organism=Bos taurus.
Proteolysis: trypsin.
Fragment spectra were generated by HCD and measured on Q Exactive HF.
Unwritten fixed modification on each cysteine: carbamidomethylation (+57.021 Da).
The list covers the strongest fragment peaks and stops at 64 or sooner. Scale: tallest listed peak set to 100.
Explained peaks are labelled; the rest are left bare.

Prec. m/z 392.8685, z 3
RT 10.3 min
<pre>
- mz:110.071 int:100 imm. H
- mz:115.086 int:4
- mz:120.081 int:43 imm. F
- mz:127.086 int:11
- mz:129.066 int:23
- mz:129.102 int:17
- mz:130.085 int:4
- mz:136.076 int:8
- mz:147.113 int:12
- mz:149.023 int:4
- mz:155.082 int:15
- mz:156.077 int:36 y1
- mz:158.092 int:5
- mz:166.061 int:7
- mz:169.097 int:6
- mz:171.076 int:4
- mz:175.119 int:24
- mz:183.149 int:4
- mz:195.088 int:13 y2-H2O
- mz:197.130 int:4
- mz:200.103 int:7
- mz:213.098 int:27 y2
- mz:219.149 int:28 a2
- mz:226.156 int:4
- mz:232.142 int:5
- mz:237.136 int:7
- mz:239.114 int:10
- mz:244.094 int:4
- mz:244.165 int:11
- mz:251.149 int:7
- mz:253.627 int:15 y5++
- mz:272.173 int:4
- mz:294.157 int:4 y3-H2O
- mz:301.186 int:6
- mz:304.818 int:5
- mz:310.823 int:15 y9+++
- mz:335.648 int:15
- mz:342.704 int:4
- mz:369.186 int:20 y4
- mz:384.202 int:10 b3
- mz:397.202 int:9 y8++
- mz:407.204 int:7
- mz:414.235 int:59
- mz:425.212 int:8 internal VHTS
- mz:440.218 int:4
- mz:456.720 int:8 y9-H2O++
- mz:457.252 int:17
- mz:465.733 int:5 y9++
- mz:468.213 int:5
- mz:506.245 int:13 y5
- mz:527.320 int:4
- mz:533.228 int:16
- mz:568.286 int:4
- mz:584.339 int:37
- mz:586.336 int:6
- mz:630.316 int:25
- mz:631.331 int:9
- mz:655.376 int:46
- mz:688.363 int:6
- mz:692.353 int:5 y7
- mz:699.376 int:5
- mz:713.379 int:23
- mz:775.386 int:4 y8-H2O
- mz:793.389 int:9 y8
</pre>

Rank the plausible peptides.
FVHTSVHGVGH
Estimated probability: 0.99